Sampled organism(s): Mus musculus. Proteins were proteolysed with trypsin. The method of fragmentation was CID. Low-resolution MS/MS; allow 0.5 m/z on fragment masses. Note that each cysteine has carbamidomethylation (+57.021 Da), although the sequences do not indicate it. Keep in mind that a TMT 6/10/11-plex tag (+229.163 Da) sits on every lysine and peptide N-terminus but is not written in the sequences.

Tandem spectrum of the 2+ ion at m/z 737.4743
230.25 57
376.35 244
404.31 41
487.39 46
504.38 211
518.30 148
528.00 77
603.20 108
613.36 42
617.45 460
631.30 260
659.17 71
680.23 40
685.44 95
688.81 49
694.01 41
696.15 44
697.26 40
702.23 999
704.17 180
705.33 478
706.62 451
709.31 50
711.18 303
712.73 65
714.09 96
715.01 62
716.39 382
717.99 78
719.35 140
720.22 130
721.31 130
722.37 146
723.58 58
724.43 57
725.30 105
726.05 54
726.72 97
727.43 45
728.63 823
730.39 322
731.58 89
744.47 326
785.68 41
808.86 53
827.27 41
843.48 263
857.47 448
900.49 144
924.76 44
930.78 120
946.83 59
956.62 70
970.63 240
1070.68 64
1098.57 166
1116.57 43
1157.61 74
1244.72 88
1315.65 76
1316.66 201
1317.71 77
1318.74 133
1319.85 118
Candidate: SSNILILQK (near certain)
Mods: only the fixed ones
Chemical formula: C61[13C]8H122N14[15N]2O18
Precursor error: +0.6 ppm
Bonds covered: 8 of 8
Species: Mus musculus
Observed mass: 1472.934 Da
Assignments: 376.35: y(1) or a(2), 404.31: b(2), 487.39: y(2)-NH3, 504.38: y(2), 518.30: b(3), 613.36: b(4)-H2O, 617.45: y(3), 631.30: b(4), 727.43: b(5)-NH3, 728.63: prec-H2O²⁺, 730.39: y(4), 731.58: y(4)+i, 744.47: b(5), 843.48: y(5), 857.47: b(6), 956.62: y(6), 970.63: b(7), 1098.57: b(8), 1157.61: y(8)